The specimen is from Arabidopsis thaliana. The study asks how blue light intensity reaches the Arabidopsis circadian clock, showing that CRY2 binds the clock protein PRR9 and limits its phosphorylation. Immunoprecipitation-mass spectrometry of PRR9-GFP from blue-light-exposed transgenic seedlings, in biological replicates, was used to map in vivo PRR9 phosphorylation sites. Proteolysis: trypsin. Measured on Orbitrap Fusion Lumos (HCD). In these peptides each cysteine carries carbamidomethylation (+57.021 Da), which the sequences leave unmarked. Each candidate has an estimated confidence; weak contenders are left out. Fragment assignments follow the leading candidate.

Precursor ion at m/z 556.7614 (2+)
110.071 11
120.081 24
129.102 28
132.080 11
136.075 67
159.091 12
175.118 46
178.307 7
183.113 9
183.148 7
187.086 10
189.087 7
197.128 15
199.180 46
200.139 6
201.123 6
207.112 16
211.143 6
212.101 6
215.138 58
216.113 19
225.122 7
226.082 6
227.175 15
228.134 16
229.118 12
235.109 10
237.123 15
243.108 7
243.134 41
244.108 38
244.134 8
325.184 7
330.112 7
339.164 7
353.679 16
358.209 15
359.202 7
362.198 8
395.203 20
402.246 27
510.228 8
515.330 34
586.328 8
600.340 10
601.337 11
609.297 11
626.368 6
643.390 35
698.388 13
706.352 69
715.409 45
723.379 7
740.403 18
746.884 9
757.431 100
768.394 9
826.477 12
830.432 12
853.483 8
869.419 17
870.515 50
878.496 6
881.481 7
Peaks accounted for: y1 = 175.118, y3 = 395.203, y4 = 510.228, y5 = 609.297, y6 = 706.352, y6²⁺ = 353.679, y7 = 869.419, b2 = 244.108, a2 = 216.113, Imm-Y = 136.075, Imm-W = 159.091
Leading candidate: GWYPVDGYR
Est. probability: 99%
Modified residues: none
Elemental formula: C53H69N13O14
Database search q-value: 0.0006
Order taken from the database: G1-W2, G7-Y8
Likely co-fragmented peptide: ELINQLNIR (2+, m/z 556.82): b2 = 243.134, y3 = 402.246, y4 = 515.330, y5 = 643.390, y6 = 757.431, y7 = 870.515